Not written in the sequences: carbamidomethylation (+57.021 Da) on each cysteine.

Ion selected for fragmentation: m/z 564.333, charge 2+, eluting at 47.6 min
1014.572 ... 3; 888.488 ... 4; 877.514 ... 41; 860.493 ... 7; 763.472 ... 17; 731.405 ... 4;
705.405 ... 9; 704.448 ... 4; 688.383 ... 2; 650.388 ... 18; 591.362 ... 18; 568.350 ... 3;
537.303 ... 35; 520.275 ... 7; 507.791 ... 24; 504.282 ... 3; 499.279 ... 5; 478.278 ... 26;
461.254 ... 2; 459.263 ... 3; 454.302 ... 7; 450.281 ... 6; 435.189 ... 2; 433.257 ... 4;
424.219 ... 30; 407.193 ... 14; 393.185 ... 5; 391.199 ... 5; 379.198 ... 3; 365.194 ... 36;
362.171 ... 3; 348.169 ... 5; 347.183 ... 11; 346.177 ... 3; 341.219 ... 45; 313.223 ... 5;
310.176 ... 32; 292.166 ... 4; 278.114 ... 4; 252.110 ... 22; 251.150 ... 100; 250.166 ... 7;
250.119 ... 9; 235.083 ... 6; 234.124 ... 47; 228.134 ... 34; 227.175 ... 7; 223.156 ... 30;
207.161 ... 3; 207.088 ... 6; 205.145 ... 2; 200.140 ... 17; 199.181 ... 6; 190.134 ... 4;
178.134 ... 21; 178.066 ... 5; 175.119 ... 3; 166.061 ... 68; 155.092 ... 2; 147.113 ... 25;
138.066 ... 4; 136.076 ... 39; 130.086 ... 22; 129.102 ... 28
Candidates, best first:
#1 IHNLILNYK | 99%
Theoretical neutral mass: 1126.6499 Da
Bond coverage: 8 of 8
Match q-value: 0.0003
Measured neutral mass: 1126.651 Da
Peaks accounted for:
1014.572 ... 3 y8; 888.488 ... 4 n/a; 877.514 ... 41 y7; 860.493 ... 7 y7-17; 763.472 ... 17 y6; 731.405 ... 4 n/a;
705.405 ... 9 n/a; 704.448 ... 4 b6; 688.383 ... 2 n/a; 650.388 ... 18 y5; 591.362 ... 18 b5; 568.350 ... 3 n/a;
537.303 ... 35 y4; 520.275 ... 7 y4-17; 507.791 ... 24 y8^2+; 504.282 ... 3 internal-ILNY; 499.279 ... 5 y8-17^2+; 478.278 ... 26 b4;
461.254 ... 2 b4-17; 459.263 ... 3 n/a; 454.302 ... 7 internal-NLIL; 450.281 ... 6 a4; 435.189 ... 2 n/a; 433.257 ... 4 n/a;
424.219 ... 30 y3; 407.193 ... 14 y3-17; 393.185 ... 5 n/a; 391.199 ... 5 internal-LNY; 379.198 ... 3 n/a; 365.194 ... 36 b3;
362.171 ... 3 n/a; 348.169 ... 5 b3-17; 347.183 ... 11 b3-18; 346.177 ... 3 n/a; 341.219 ... 45 internal-NLI; 313.223 ... 5 n/a;
310.176 ... 32 y2; 292.166 ... 4 y2-18; 278.114 ... 4 internal-NY; 252.110 ... 22 internal-HN; 251.150 ... 100 b2; 250.166 ... 7 n/a;
250.119 ... 9 internal-NY-28; 235.083 ... 6 n/a; 234.124 ... 47 n/a; 228.134 ... 34 internal-NL; 227.175 ... 7 internal-LI; 223.156 ... 30 a2;
207.161 ... 3 n/a; 207.088 ... 6 n/a; 205.145 ... 2 n/a; 200.140 ... 17 internal-NL-28; 199.181 ... 6 internal-LI-28; 190.134 ... 4 n/a;
178.134 ... 21 n/a; 178.066 ... 5 n/a; 175.119 ... 3 n/a; 166.061 ... 68 n/a; 155.092 ... 2 n/a; 147.113 ... 25 y1;
138.066 ... 4 n/a; 136.076 ... 39 Y immonium; 130.086 ... 22 y1-17; 129.102 ... 28 y1-18

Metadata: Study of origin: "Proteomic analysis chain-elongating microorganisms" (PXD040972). A chain-elongating enrichment culture dominated by Clostridium kluyveri was grown in batch bioreactors with ethanol as the only substrate (or with added acetate or butyrate) to test whether the catabolic stoichiometry shifts, for example to direct ethanol-to-hexanoate conversion. Whole-cell shotgun proteomics compared biomass from the inoculum with samples taken at the start of later metabolic phases of the ethanol-only batch, each injected in technical replicate. Recorded for this sample: organism: Clostridium kluyveri-dominated enrichment culture; material: cell pellet; medium: mineral medium. The sample was digested using trypsin. Note that the data were acquired on Q Exactive with HCD fragmentation.